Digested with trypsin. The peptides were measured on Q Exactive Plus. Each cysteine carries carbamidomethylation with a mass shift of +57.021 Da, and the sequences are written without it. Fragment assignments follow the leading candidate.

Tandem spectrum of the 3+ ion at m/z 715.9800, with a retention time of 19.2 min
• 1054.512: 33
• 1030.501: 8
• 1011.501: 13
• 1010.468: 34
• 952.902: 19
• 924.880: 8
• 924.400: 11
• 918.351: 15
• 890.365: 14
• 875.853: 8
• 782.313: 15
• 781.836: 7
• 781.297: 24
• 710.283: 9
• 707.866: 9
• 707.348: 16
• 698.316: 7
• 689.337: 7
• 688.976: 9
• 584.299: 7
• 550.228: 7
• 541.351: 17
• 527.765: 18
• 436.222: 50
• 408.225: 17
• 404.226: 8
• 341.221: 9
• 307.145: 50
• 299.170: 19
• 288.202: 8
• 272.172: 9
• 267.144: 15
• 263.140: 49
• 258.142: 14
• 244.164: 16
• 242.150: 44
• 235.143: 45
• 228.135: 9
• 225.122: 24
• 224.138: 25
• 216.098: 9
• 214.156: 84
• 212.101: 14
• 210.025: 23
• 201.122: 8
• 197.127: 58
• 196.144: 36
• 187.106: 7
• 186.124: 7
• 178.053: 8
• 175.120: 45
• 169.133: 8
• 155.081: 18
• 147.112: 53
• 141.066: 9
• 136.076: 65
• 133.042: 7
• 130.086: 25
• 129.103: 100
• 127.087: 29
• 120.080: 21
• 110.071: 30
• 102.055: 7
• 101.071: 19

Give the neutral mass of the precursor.
The value is 2144.918 Da, the product of (m/z − 1.00728) and 3.

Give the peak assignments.
y1 +K = 147.112 | y2 +C = 307.145 | y4 +NE = 550.228 | y6 +AC = 781.297 | y7 +H = 918.351 | y12^2+ = 781.836 | y14^2+ +GM = 875.853 | y15^2+ +P = 924.400 | y16^2+ +G = 952.902 | b2 +QL = 242.150 | b3 +G = 299.170 | y1-H2O = 129.103 | y1-NH3 = 130.086 | b2-H2O = 224.138 | b2-NH3 = 225.122 | b5-NH3 = 436.222 | a1 = 101.071 | a2 = 214.156 | int(GPG) = 212.101 | imm. E = 102.055 | imm. H = 110.071 | imm. C(cam) = 133.042

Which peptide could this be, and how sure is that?
QLGPGMIQQM(+15.99)QHACNECK
Assignment confidence: very likely, 90%
Could also be: QLGPGM(+15.99)IQQMQHACNECK - long shot, 10%
Same sequence; the site is what is uncertain.

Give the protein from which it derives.
Chaperone protein dnaJ 3 (ATJ3, Q94AW8), residues 178 to 195 (not unique: other genes encoding it, 2).

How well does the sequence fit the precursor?
m/z (calc) = 715.9814; error = -2.0 ppm.

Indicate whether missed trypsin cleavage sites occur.
The peptide contains none.